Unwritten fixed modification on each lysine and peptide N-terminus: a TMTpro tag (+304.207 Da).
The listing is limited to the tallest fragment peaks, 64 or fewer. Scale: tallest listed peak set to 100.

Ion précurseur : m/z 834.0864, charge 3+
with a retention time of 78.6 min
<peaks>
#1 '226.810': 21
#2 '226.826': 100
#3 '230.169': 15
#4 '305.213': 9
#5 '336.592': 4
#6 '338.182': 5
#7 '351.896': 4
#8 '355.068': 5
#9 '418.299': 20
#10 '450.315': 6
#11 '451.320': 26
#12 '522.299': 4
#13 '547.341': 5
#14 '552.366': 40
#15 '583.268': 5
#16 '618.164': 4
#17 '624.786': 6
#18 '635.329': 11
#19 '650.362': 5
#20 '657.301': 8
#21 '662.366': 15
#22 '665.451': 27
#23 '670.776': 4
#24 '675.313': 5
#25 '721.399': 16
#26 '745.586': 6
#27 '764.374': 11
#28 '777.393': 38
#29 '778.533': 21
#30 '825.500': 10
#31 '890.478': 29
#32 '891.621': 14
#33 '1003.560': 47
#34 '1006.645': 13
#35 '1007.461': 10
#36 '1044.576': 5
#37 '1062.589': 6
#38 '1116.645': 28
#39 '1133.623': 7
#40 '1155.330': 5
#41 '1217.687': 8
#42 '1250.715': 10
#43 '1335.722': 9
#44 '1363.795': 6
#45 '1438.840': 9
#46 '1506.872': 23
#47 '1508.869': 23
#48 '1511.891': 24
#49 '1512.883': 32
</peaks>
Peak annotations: y(2) +YR 338.18, y(4) +AI 522.30, y(5) +Q 650.36, y(6) +A 721.40, y(9) +T(fo)VL 1062.59, y(10) +A 1133.62, y(12) +TT 1335.72, b(3) +TND 635.33, b(4) +E 764.37, b(7) +AGD 1007.46, y(9)-H2O 1044.58, intact tag 305.21
Proposed peptide: TNDEAGDGTTTAT(fo)VLAQAIYR (confidence 0.40) or none of these (confidence 0.60)

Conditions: Enzymatic digestion was performed using trypsin. The mass spectrometer used for acquisition was Orbitrap Fusion Lumos.